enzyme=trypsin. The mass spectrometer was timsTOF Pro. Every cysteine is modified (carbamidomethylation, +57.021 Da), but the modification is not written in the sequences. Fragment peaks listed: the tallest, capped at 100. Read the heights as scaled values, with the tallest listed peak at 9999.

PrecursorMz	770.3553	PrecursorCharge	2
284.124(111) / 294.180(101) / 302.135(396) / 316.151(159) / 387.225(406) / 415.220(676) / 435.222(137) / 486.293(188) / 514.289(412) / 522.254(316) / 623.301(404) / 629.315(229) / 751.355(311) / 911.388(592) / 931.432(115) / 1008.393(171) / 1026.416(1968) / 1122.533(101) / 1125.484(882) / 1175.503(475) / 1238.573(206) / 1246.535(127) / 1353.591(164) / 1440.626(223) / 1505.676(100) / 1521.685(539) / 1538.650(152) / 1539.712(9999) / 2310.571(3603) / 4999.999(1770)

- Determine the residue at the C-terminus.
  Lysine, i.e. K.

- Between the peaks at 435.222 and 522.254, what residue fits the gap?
  Delta = 87.032; match: serine (S) (residue mass 87.032).

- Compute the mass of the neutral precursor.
  1538.696 Da = 2 × (m/z − 1.00728).

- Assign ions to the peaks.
  435.222	y4
522.254	y5
623.301	y6
751.355	y7
911.388	y8
1026.416	y9
1125.484	y10
1238.573	y11
1353.591	y12
1440.626	y13
302.135	b3
415.220	b4
514.289	b5
629.315	b6
284.124	b3-H2O
1175.503	b11-NH3
387.225	a4
486.293	a5
316.151	internal-SDL

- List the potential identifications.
  VSDLVDCQTSSNSK (prob. 99%)

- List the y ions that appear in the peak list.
  y4, y5, y6, y7, y8, y9, y10, y11, y12 and y13.